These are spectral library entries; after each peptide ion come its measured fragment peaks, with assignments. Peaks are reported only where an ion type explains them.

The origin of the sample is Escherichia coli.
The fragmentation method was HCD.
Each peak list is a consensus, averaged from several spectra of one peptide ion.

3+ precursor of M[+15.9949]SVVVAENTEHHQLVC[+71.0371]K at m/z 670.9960
147.113=0.312 = y1;171.077=0.180 = b2-CH4SO;207.079=0.301 = a2;
235.074=0.828 = b2;270.145=0.320 = b3-CH4SO;304.130=0.370 = y2-NH3;
316.134=0.227 = b3-H2O;321.159=0.981 = y2;334.142=1.000 = b3;
415.201=0.222 = b4-H2O;420.228=0.200 = y3;433.211=0.241 = b4;
704.836=0.174 = y11++;705.338=0.229 = y11++ isotope;731.846=0.129 = y12-NH3++;
740.354=0.720 = y12++;789.889=0.632 = y13++;790.387=0.683 = y13++ isotope;
798.433=0.209 = y6;839.423=0.671 = y14++;935.492=0.149 = y7
Confidence: confident